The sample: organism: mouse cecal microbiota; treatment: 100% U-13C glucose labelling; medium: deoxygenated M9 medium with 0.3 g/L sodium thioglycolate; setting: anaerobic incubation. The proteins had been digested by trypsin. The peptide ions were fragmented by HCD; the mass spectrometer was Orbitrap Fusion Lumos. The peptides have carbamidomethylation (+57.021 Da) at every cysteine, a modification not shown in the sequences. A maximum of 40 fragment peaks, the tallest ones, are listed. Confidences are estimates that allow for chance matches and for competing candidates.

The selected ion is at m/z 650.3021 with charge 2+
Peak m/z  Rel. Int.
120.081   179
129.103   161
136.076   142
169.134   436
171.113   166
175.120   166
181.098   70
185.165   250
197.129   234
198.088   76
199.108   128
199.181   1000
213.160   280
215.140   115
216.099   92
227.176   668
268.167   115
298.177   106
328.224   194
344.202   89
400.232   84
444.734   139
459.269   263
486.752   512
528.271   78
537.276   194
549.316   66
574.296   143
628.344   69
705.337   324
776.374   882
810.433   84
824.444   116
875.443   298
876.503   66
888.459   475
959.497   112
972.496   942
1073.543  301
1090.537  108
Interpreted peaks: 120.081 is Imm-F, 175.120 is y1, 824.444 is y6, 549.316 is y4
Call: SSDGEFQINFR, 90%
Modified residues: none; Chemical formula: C56H82N16O20; Monoisotopic mass: 1298.5891 Da; Matched intensity: 5%; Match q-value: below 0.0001; Precursor neutral mass: 1298.590 Da; Residues whose order the peaks leave open: S1-E5, F6-Q7, I8-F10